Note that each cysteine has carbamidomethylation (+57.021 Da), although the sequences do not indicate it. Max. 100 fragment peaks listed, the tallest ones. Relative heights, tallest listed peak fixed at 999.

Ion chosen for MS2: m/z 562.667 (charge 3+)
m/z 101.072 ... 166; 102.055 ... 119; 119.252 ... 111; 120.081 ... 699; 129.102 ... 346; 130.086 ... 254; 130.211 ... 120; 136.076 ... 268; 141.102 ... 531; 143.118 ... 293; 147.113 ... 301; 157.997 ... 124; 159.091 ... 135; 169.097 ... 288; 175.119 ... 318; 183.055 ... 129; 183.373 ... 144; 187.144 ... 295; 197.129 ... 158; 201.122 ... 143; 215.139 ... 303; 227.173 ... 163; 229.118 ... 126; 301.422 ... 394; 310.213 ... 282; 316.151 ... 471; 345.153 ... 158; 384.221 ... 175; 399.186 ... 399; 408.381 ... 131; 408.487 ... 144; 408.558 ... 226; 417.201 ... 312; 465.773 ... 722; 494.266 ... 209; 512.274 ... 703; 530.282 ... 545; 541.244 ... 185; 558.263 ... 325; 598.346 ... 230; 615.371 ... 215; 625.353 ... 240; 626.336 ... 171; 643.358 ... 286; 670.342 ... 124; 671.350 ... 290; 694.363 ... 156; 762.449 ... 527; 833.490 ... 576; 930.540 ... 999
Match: ITLSDLIPAFQNLLK
Confidence: firm, 99%
Not ruled out: none in contention
Bond coverage: 7 of 14 | Order not shown by the fragments: I1-T2, L3-D5, F10-N12
Identified fragments:
  101.072 Q immonium
  120.081 F immonium
  129.102 y1-H2O
  130.086 y1-NH3
  141.102 int. PA-CO
  147.113 y1
  169.097 int. PA
  187.144 y3^2
  197.129 b2-H2O
  201.122 int. LS
  215.139 b2
  227.173 int. LI
  229.118 int. DL
  310.213 b3-H2O
  316.151 int. LSD
  417.201 int. TLSD
  465.773 y8^2
  512.274 b5-H2O
  530.282 b5
  558.263 int. PAFQN
  625.353 b6-H2O
  671.350 int. PAFQNL
  762.449 y6
  833.490 y7
  930.540 y8

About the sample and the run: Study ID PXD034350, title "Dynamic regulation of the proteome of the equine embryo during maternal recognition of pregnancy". Species of origin: Equus caballus. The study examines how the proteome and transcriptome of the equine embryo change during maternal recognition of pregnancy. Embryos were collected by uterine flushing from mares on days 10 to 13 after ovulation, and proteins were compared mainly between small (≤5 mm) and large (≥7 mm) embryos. Recorded for this sample: material: embryo (conceptus). Digestion was done with trypsin. The peptide ions were fragmented by HCD; the mass spectrometer was Q Exactive HF.